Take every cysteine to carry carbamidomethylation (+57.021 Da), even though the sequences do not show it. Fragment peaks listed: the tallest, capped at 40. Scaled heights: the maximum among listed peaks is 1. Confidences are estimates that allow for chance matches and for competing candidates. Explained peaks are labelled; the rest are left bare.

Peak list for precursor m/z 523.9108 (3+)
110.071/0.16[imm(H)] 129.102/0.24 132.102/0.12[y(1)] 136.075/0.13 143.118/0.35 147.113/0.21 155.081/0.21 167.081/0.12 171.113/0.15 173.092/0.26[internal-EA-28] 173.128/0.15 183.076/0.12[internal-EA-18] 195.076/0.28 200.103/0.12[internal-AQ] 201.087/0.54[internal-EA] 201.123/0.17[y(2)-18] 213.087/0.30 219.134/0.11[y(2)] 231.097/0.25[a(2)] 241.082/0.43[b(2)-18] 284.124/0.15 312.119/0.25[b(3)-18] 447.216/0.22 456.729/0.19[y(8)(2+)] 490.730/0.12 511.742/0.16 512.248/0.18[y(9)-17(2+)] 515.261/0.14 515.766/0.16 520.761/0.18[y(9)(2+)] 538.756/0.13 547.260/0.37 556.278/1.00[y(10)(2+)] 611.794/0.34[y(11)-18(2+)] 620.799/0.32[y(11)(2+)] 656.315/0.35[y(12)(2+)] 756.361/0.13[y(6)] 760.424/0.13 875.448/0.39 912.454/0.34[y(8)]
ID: EEAEAQGVRDHESL (almost certain)
Modifications: none; Mass error: +2.5 ppm; Matched intensity: 58%; Backbone bonds with an ion: 8 of 13; Protein's organism: Mus musculus; Precursor neutral mass: 1568.711 Da; Stretches of unproven order: G7-V8, R9-E12

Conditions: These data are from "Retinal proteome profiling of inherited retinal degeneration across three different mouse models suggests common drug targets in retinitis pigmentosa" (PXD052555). Taxon: Mus musculus. Sample conditions: material: retina; genotype: Pde6b rd10 homozygous; health: retinitis pigmentosa model; time: postnatal day 38; setting: dark rearing to postnatal day 28, then cyclic light rearing for 9 days; sex: male. The digesting enzyme was trypsin. Acquisition: HCD on Q Exactive.